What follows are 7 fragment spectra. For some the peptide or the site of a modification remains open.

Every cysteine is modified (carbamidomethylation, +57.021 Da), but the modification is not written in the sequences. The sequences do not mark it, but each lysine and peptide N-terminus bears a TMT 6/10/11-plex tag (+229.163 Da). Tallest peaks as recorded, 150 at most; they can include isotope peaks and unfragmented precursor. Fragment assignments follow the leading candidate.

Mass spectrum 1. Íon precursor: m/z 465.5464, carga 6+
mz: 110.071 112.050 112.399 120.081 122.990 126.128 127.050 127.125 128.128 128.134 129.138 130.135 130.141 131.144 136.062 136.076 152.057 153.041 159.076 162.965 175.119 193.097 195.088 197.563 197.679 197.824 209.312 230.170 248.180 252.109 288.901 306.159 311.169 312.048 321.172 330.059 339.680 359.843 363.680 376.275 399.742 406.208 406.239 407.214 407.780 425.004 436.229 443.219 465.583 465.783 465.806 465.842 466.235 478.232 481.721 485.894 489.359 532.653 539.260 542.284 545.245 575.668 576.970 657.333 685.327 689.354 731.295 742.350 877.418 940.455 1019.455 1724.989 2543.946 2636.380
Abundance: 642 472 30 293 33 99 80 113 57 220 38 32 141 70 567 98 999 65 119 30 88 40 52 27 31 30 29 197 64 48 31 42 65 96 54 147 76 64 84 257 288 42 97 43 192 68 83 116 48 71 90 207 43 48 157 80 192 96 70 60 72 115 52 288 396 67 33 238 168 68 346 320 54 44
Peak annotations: 175.119 = y1 +R | 306.159 = y2 +M | 443.219 = y3 +H | 542.284 = y4 +V | 689.354 = y5 +F | 940.455 = y8 +GGH | 539.260 = y9 2+ +H | 359.843 = y9 3+ | 485.894 = y13 3+ | 685.327 = b5 | 742.350 = b6 +G | 481.721 = b8 2+ +YG | 1019.455 = b9 +G | 657.333 = a5 | 252.109 = GGH internal | 110.071 = imm. H | 120.081 = imm. F | 136.076 = imm. Y | 230.170 = whole tag | 126.128 = reporter | 127.125 = reporter | 128.128 = reporter | 128.134 = reporter | 129.138 = reporter | 130.135 = reporter | 130.141 = reporter | 131.144 = reporter
Best match: GM[+15.9949]GGHGYGGAGDASSGFHGGHFVHMR
Probability: 90%

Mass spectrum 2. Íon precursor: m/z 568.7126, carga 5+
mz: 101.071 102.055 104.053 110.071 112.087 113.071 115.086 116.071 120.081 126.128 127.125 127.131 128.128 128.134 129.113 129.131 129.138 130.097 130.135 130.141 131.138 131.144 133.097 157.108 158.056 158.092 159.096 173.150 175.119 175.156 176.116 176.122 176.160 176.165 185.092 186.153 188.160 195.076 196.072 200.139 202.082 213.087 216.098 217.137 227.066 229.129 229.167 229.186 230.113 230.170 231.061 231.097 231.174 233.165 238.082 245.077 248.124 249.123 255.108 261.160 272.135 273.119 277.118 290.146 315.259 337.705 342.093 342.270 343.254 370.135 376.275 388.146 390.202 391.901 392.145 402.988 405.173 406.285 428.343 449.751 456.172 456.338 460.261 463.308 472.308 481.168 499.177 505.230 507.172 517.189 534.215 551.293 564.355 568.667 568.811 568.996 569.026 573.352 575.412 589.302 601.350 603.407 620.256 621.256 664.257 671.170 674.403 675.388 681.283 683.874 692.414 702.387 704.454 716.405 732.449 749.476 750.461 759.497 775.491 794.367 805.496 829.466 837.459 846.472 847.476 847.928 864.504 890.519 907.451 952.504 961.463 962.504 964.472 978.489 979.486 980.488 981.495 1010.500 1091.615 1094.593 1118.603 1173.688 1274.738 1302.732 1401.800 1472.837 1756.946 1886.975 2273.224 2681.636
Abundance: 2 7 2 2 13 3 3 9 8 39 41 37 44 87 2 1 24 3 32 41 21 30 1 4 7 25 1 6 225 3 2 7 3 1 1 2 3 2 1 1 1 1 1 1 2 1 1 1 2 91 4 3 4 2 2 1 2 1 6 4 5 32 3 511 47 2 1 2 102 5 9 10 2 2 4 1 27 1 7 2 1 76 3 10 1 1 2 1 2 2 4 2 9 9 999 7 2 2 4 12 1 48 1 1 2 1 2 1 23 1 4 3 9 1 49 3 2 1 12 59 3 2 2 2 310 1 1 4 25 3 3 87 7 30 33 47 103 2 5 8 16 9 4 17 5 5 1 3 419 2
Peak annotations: 376.275 = y1 +K | 463.308 = y2 +S | 564.355 = y3 +T | 692.414 = y4 +Q | 805.496 = y5 +I | 460.261 = b2 +TE | 589.302 = b3 +E | 702.387 = b4 +L | 1173.688 = b6 +NK | 1302.732 = b7 +E | 1401.800 = b8 +V | 1472.837 = b9 +A | 837.459 = b11 2+ +SN | 952.504 = b13 2+ +TE | 674.403 = y4-H2O | 337.705 = y4-H2O 2+ | 1756.946 = b12-H2O | 1886.975 = b13-NH3 | 1274.738 = a7 | 101.071 = imm. Q | 102.055 = imm. E | 104.053 = imm. M | 230.170 = whole tag | 126.128 = reporter | 127.125 = reporter | 127.131 = reporter | 128.128 = reporter | 128.134 = reporter | 129.131 = reporter | 129.138 = reporter | 130.135 = reporter | 130.141 = reporter | 131.138 = reporter | 131.144 = reporter | 231.174 = whole tag iso1
Best match: TEELNKEVASNTEMIQTSK
Probability: 90%

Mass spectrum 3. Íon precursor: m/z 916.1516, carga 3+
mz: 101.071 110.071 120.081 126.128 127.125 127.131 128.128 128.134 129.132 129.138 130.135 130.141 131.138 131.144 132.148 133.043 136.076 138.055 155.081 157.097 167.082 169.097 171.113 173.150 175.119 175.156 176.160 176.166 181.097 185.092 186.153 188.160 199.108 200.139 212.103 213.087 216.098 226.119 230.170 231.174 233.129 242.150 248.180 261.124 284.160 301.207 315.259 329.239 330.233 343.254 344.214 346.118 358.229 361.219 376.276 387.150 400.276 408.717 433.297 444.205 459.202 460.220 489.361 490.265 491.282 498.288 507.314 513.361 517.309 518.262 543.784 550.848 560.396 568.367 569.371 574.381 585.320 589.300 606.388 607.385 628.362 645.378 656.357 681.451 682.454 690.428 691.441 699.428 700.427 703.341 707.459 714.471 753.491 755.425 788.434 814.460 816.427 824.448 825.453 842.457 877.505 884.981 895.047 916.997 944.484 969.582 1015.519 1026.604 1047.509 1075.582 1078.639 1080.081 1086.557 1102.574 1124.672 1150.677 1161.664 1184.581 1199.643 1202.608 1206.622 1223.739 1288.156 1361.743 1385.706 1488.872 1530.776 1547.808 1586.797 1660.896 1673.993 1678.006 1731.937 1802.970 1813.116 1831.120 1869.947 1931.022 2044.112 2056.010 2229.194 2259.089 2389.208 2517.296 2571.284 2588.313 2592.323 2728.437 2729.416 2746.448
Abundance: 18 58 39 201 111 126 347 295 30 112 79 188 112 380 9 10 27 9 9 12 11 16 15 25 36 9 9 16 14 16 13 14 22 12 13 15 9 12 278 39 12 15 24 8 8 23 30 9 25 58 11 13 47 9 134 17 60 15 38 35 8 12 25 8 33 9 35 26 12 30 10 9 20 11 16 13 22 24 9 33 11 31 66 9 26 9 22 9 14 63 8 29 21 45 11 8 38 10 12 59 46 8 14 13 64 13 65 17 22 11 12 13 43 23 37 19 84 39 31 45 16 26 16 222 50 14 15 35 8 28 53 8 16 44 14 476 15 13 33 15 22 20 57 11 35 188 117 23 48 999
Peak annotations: 376.276 = y1 +K | 489.361 = y2 +L | 560.396 = y3 +A | 691.441 = y4 +M | 877.505 = y6 +GE | 517.309 = y7 2+ +R | 1161.664 = y8 +Q | 1361.743 = y10 +AE | 1547.808 = y12 +AD | 1660.896 = y13 +I | 1731.937 = y14 +A | 1802.970 = y15 +A | 1931.022 = y16 +Q | 2044.112 = y17 +L | 2229.194 = y19 +AN | 2389.208 = y20 +C | 358.229 = b1 +Q | 518.262 = b2 +C | 589.300 = b3 +A | 703.341 = b4 +N | 816.427 = b5 +L | 944.484 = b6 +Q | 1015.519 = b7 +A | 1086.557 = b8 +A | 1199.643 = b9 +I | 1385.706 = b11 +AD | 1869.947 = b15 | 2056.010 = b17 +GE | 1530.776 = y12-NH3 | 330.233 = a1 | 490.265 = a2 | 788.434 = a5 | 2746.448 = parent | 346.118 = CAN internal | 387.150 = ADAE internal | 459.202 = CANL internal | 101.071 = imm. Q | 133.043 = imm. C(cam) | 230.170 = whole tag | 126.128 = reporter | 127.125 = reporter | 127.131 = reporter | 128.128 = reporter | 128.134 = reporter | 129.132 = reporter | 129.138 = reporter | 130.135 = reporter | 130.141 = reporter | 131.138 = reporter | 131.144 = reporter | 132.148 = reporter iso1 | 231.174 = whole tag iso1
Best match: QCANLQAAIADAEQRGEMALK
Probability: 99%

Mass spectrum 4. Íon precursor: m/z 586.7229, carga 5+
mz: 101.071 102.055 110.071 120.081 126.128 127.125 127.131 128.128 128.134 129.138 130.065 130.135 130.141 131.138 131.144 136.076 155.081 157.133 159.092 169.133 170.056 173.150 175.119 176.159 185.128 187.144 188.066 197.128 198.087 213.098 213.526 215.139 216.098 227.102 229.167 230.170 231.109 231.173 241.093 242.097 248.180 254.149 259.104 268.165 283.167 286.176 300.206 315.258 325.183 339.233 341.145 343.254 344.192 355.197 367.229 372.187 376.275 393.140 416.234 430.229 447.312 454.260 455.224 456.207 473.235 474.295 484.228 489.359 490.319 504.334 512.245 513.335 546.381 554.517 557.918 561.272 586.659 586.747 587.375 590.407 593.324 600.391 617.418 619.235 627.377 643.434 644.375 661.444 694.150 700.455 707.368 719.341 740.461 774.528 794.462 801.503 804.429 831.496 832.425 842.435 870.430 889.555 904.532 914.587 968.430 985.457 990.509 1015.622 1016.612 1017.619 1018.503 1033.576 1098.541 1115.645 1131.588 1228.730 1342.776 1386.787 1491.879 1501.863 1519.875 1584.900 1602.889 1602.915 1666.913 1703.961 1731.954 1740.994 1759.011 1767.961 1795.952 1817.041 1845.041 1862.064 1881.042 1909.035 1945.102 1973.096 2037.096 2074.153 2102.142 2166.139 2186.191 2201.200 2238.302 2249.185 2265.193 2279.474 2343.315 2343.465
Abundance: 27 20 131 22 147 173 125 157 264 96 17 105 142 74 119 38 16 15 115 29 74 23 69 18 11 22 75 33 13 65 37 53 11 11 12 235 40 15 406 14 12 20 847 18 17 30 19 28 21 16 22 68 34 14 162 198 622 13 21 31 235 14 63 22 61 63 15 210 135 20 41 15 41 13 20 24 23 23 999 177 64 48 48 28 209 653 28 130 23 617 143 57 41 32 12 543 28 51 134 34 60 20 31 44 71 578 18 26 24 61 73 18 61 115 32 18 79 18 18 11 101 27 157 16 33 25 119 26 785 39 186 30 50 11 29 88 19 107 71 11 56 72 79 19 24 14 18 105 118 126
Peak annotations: 376.275 = y1 +K | 489.359 = y2 +L | 617.418 = y3 +Q | 1767.961 = y10 | 904.532 = b4 | 1033.576 = b5 +E | 1519.875 = b7 +EK | 1666.913 = b8 +M[+15.9949] | 1795.952 = b9 +E | 1909.035 = b10 +L | 2037.096 = b11 +Q | 2166.139 = b12 +E | 600.391 = y3-NH3 | 700.455 = y4-CH4SO | 1501.863 = b7-H2O | 1602.915 = b8-CH4SO | 1731.954 = b9-CH4SO | 1845.041 = b10-CH4SO | 1973.096 = b11-CH4SO | 2102.142 = b12-CH4SO | 2249.185 = b13-CH4SO | 1491.879 = a7 | 1881.042 = a10 | 101.071 = imm. Q | 102.055 = imm. E | 230.170 = whole tag | 126.128 = reporter | 127.125 = reporter | 127.131 = reporter | 128.128 = reporter | 128.134 = reporter | 129.138 = reporter | 130.135 = reporter | 130.141 = reporter | 131.138 = reporter | 131.144 = reporter | 231.173 = whole tag iso1
Best match: AMKDEEKM[+15.9949]ELQEM[+15.9949]QLK
Probability: 45%
Other candidates: AMKDEEKM[+15.9949]EIQEM[+15.9949]QLK [45%]

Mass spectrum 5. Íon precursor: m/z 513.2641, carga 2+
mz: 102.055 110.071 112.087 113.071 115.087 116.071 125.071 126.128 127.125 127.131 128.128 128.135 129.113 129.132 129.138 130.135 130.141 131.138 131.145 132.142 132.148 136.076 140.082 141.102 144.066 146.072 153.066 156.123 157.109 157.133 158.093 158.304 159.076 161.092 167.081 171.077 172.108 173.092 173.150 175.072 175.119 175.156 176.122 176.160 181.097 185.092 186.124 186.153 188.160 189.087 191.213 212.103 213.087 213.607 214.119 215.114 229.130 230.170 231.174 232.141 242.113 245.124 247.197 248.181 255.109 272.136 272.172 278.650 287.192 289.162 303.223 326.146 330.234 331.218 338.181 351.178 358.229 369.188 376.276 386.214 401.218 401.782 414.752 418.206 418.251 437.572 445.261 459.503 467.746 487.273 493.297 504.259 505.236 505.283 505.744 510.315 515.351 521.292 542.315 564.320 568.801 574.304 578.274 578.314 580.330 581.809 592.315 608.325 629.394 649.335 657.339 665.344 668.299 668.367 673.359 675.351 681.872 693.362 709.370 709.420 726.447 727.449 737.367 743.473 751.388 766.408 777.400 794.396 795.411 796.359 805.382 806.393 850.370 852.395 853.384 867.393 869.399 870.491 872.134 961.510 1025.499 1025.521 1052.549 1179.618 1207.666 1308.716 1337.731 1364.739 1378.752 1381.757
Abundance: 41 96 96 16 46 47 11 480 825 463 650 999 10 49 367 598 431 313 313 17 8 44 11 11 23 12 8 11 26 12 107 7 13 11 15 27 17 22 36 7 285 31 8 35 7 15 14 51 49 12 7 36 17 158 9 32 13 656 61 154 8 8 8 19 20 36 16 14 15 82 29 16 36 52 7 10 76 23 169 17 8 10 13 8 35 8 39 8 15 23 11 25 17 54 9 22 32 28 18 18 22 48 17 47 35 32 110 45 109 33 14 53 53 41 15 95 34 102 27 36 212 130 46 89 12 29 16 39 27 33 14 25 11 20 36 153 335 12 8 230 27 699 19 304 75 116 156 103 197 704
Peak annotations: 175.119 = y1 +R | 232.141 = y2 +G | 505.236 = y5 +GSE | 668.299 = y6 +Y | 358.229 = b1 +Q | 521.292 = b2 +Y | 578.314 = b3 +G | 665.344 = b4 +S | 794.396 = b5 +E | 157.109 = y1-H2O | 158.093 = y1-NH3 | 215.114 = y2-NH3 | 330.234 = a1 | 493.297 = a2 | 504.259 = parent-H2O 2+ | 1025.521 = parent | 102.055 = imm. E | 112.087 = imm. R-NH3 | 129.113 = imm. R | 136.076 = imm. Y | 230.170 = whole tag | 126.128 = reporter | 127.125 = reporter | 127.131 = reporter | 128.128 = reporter | 128.135 = reporter | 129.132 = reporter | 129.138 = reporter | 130.135 = reporter | 130.141 = reporter | 131.138 = reporter | 131.145 = reporter | 132.142 = reporter iso1 | 132.148 = reporter iso1 | 176.122 = y1 iso1 | 231.174 = whole tag iso1
Best match: QYGSEGR
Probability: 65%

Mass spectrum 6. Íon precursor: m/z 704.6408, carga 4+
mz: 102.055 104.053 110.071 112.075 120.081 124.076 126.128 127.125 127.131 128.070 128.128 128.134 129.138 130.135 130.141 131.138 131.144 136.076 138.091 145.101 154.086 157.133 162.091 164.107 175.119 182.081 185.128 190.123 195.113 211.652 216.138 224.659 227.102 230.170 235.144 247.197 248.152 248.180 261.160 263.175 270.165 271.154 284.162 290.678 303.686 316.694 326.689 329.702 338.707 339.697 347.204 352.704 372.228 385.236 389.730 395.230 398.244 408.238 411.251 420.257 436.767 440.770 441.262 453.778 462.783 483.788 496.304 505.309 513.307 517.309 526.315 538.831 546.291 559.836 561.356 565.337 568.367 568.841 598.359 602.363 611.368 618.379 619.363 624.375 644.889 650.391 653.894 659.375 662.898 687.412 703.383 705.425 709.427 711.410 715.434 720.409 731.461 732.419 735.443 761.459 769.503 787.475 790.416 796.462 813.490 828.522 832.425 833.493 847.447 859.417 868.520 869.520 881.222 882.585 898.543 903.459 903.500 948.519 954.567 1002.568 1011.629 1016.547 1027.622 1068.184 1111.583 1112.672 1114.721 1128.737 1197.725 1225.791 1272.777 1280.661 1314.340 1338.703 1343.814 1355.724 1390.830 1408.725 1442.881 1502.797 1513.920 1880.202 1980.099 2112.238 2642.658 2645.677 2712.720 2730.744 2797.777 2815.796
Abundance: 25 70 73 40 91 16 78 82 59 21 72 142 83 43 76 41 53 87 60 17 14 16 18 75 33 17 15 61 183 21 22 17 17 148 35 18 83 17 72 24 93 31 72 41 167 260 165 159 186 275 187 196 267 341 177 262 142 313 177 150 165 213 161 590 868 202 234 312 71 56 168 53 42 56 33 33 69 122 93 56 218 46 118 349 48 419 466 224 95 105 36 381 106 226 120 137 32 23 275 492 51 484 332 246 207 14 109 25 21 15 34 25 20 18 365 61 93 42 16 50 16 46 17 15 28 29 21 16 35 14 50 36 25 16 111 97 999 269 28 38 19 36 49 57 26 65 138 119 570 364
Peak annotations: 731.461 = y4 | 868.520 = y5 +H | 1355.724 = y9 | 1502.797 = y10 +F | 832.425 = b6 | 903.459 = b7 +A | 1016.547 = b8 +I | 1338.703 = y9-NH3 | 102.055 = imm. E | 110.071 = imm. H | 120.081 = imm. F | 230.170 = whole tag | 126.128 = reporter | 127.125 = reporter | 127.131 = reporter | 128.128 = reporter | 128.134 = reporter | 129.138 = reporter | 130.135 = reporter | 130.141 = reporter | 131.138 = reporter | 131.144 = reporter | 869.520 = y5 iso1
Best match: DLSSAEAILALFPENFHQNLK
Probability: 35%

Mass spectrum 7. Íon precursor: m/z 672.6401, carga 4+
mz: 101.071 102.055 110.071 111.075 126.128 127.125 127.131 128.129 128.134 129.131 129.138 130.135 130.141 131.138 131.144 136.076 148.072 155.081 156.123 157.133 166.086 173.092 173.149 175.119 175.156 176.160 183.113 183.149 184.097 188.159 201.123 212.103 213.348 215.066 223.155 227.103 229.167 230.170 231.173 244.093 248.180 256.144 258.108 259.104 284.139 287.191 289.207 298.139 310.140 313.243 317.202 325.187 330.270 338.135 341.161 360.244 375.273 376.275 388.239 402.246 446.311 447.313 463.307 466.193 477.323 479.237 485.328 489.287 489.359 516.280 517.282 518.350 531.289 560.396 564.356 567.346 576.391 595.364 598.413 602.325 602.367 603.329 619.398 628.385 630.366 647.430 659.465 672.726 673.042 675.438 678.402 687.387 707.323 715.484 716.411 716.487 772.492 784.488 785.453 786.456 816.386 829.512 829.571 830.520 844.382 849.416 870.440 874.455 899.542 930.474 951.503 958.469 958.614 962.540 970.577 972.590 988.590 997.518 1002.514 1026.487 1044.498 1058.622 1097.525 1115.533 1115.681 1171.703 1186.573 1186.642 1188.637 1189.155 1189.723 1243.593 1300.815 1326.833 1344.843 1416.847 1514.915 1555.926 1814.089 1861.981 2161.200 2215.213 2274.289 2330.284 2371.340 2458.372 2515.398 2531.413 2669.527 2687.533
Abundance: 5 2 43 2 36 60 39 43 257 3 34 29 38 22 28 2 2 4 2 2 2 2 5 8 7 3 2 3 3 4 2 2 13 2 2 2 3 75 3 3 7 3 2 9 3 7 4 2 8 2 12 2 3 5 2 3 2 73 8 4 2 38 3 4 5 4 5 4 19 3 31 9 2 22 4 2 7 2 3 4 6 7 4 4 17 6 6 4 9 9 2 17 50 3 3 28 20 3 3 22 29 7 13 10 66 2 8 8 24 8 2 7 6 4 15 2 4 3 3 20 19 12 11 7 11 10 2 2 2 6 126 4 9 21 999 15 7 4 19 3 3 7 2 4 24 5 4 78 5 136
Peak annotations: 376.275 = y1 +K | 1416.847 = y8 | 1814.089 = y11 +QIR | 687.387 = y13 3+ +MD | 2161.200 = y14 +T | 2274.289 = y15 +L | 2371.340 = y16 +P | 317.202 = b1 +S | 628.385 = b4 +PLT | 874.455 = b6 +MD | 1002.514 = b7 +Q | 1555.926 = y9-NH3 | 289.207 = a1 | 2687.533 = parent | 101.071 = imm. Q | 102.055 = imm. E | 230.170 = whole tag | 126.128 = reporter | 127.125 = reporter | 127.131 = reporter | 128.129 = reporter | 128.134 = reporter | 129.131 = reporter | 129.138 = reporter | 130.135 = reporter | 130.141 = reporter | 131.138 = reporter | 131.144 = reporter | 231.173 = whole tag iso1
Best match: SPLTMDQIRPNTELKEK
Probability: 80%

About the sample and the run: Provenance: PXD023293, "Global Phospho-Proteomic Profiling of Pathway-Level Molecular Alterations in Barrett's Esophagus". Origin (species): Homo sapiens. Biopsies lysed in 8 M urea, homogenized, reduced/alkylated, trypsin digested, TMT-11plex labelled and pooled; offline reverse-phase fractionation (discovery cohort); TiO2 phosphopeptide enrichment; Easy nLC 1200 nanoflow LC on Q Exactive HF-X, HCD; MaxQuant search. The protein sample was treated with trypsin for digestion. Instrument used: Q Exactive HF-X. Note that fragments of known charge are reported as if singly charged.